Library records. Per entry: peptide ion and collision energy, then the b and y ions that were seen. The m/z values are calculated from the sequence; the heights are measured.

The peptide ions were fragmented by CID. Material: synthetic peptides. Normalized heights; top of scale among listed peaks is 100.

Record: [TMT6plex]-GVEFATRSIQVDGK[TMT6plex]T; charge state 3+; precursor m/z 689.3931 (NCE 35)
287.192 : 3 = b1+
386.260 : 4 = b2+
438.753 : 1 = y6++
477.323 : 3 = y2+
495.295 : 1 = y7++
495.782 : 6 = b7++
515.303 : 11 = b3+
534.345 : 44 = y3+
539.298 : 4 = b8++
595.840 : 5 = b9++
616.862 : 7 = y9++
649.372 : 37 = y4+
659.869 : 13 = b10++
662.371 : 10 = b4+
667.385 : 13 = y10++
702.904 : 2 = y11++
709.404 : 5 = b11++
733.408 : 6 = b5+
748.440 : 8 = y5+
766.917 : 100 = b12++
776.438 : 15 = y12++
795.428 : 3 = b13++
834.456 : 4 = b6+
840.960 : 4 = y13++
876.499 : 6 = y6+
890.494 : 4 = y14++
974.057 : 3 = b14++
989.583 : 2 = y7+
990.557 : 2 = b7+
1076.615 : 3 = y8+
1077.589 : 3 = b8+
1532.827 : 1 = b12+

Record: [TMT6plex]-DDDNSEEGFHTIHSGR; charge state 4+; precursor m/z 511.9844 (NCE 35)
175.119 : 4 = y1+
228.619 : 4 = y4++
285.161 : 2 = y5++
319.172 : 11 = y3+
335.685 : 6 = y6++
337.842 : 9 = y9+++
345.197 : 8 = b1+
380.856 : 15 = y10+++
404.215 : 21 = y7++
423.871 : 9 = y11+++
456.231 : 15 = y4+
460.224 : 13 = b2+
477.749 : 13 = y8++
490.896 : 30 = y13+++
506.260 : 34 = y9++
529.238 : 6 = y14+++
567.580 : 4 = y15+++
569.315 : 8 = y5+
570.781 : 100 = y10++
575.251 : 30 = b3+
576.255 : 13 = b13+++
605.266 : 2 = b14+++
624.273 : 4 = b15+++
635.302 : 77 = y11++
670.363 : 13 = y6+
678.818 : 42 = y12++
688.284 : 4 = b10++
689.294 : 51 = b4+
735.840 : 2 = y13++
776.326 : 17 = b5+
795.349 : 4 = b12++
905.369 : 8 = b6+

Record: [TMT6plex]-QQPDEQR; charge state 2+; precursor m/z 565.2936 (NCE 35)
175.119 : 11 = y1+
303.178 : 50 = y2+
358.229 : 21 = b1+
386.683 : 2 = y6++
432.220 : 67 = y3+
486.287 : 47 = b2+
547.247 : 44 = y4+
583.340 : 5 = b3+
644.300 : 17 = y5+
698.367 : 100 = b4+
772.358 : 10 = y6+
827.410 : 55 = b5+
955.468 : 13 = b6+